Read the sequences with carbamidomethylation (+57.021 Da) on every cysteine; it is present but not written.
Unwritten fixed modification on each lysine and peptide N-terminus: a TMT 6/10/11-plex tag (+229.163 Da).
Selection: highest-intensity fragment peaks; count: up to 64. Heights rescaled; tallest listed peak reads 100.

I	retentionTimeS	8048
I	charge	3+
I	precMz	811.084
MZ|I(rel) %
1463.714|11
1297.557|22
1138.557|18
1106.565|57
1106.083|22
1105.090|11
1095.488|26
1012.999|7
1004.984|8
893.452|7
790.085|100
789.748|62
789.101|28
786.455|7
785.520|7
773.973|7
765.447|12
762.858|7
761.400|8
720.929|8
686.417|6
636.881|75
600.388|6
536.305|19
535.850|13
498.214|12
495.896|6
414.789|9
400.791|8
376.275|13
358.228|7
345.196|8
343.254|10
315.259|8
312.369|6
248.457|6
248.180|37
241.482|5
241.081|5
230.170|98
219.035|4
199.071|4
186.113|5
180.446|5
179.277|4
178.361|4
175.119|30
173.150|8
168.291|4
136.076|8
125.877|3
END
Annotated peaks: y1 175.12, y3 498.21, b1 343.25, b3 2+ 414.79, b5 2+ 535.85, b7 2+ 636.88, b8 2+ 686.42, b10 2+ 765.45, y9-CH4SO 1095.49, b9-H2O 2+ 720.93, a1 315.26, precursor-CH4SO 3+ 789.75, internal KLE 600.39, Imm-Y 136.08, cleaved tag 230.17, precursor-CH4SO 3+ 13C 790.09
Match: IQKLESDVSAQM(+15.99)EYCR, almost certain
PTMs: oxidation on M12; Intensity explained: 56%; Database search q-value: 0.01; Measured neutral mass: 2430.230 Da; Residues the ladder does not order: Q2-K3, L4-E5, S6-D7, S9-A10, Q11-E13, Y14-C15

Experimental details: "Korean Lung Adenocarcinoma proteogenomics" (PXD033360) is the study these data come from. Species: Homo sapiens. Conditions of this sample: material: lung tissue; clinical group: never-smoker lung adenocarcinoma without EGFR or ALK alteration; extract: tryptic peptides, high-pH reversed-phase fraction, global proteome; fraction: 8. Protease: trypsin. Mass spectrometer: Q Exactive. Fragmentation method: HCD.